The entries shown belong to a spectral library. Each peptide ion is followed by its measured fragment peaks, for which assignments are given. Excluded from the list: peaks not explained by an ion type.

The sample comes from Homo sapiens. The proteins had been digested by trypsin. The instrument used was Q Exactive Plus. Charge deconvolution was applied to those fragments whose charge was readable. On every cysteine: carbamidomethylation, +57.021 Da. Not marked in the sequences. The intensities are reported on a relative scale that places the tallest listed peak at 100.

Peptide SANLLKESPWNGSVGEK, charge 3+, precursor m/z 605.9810
129.102 / 100 <y1-H2O>
130.086 / 18 <y1-NH3>
131.081 / 91 <a2>
147.113 / 35 <y1>
159.077 / 45 <b2>
159.092 / 17 <imm. W>
273.120 / 31 <b3>
333.176 / 19 <y3>
487.241 / 31 <y9++>
576.295 / 46 <y6>
690.343 / 87 <y7>
715.870 / 18 <y13++>
829.437 / 61 <y15++>
843.455 / 34 <b8>
973.473 / 17 <y9>
Posterior probability: 99%